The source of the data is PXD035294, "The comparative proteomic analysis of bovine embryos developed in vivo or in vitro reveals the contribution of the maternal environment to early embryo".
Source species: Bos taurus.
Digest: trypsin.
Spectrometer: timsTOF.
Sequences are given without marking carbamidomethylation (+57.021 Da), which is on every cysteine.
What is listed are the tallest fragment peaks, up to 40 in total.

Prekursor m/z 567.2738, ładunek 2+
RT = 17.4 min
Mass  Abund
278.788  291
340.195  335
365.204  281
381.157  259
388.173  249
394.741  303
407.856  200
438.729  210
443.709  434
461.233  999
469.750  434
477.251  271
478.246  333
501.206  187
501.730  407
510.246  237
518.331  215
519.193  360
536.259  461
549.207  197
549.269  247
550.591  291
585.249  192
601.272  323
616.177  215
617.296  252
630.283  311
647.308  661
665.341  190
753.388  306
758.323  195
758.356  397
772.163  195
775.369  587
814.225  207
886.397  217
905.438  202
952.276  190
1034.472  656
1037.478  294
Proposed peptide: VMQQWAENK (99%)
PTMs: none | Error: -0.4 ppm | Explained intensity: 35% | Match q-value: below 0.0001 | Source protein: NLR family pyrin domain containing 8 (NLRP8, E1BL33) | Protein's organism: Bos taurus | Precursor neutral mass: 1132.533 Da | Order taken from the database: M2-Q3, A6-K9
Fragment assignments:
* 461.233 = y4
* 647.308 = y5 +W
* 775.369 = y6 +Q
* 1034.472 = y8 +MQ
* 630.283 = y5-17
* 758.356 = y6-17
* 886.397 = y7-17
* 443.709 = y7-17^2
* 501.206 = int. WAEN